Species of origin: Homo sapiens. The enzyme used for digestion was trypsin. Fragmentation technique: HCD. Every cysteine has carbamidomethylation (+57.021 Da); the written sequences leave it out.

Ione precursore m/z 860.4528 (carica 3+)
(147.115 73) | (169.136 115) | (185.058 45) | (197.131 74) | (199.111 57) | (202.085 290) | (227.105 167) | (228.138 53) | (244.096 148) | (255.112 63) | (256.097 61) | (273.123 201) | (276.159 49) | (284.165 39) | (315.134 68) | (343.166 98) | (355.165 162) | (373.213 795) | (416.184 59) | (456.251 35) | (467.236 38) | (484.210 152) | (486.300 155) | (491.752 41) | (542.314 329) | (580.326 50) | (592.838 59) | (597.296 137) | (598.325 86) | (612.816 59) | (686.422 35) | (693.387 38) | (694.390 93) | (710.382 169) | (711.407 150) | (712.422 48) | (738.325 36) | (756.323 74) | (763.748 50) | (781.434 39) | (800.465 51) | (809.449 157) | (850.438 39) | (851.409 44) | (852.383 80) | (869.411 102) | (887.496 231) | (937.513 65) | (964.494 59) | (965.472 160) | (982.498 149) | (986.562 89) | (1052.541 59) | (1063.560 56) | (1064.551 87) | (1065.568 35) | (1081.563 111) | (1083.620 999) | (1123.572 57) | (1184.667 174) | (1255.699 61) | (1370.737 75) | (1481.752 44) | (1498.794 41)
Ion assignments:
* 147.115 = y1
* 169.136 = int PV-CO
* 185.058 = b2-NH3
* 197.131 = int PV
* 199.111 = int TP
* 202.085 = b2
* 227.105 = int PE
* 228.138 = int VQ
* 244.096 = int QD
* 255.112 = b3-H2O
* 256.097 = b3-NH3
* 273.123 = b3
* 276.159 = y2
* 284.165 = int PVS
* 315.134 = int QDA
* 343.166 = int VQD
* 355.165 = int PEQ
* 373.213 = y3
* 416.184 = int QDAT
* 456.251 = int LVQD
* 484.210 = int PEQE
* 486.300 = y4
* 542.314 = y10²⁺
* 592.838 = y11²⁺
* 597.296 = int PEQEL
* 598.325 = int PVSNSL
* 686.422 = y6
* 710.382 = int PEQELL
* 756.323 = b7
* 800.465 = y7
* 851.409 = b8-H2O
* 852.383 = b8-NH3
* 869.411 = b8
* 887.496 = y8
* 964.494 = b9-H2O
* 965.472 = b9-NH3
* 982.498 = b9
* 986.562 = y9
* 1063.560 = b10-H2O
* 1064.551 = b10-NH3
* 1081.563 = b10
* 1083.620 = y10
* 1184.667 = y11
* 1255.699 = y12
* 1370.737 = y13
* 1498.794 = y14
Possible sequences:
#1 NSAPEQELLVQDATPVSNSLLPEK: 0.99
Chemical formula: C111H183N29O41 | Theoretical neutral mass: 2578.3126 Da | Mass error: +9.3 ppm | Intensity explained: 85% | Bond coverage: 18 of 23 | Protein's organism: Homo sapiens | Observed mass: 2578.337 Da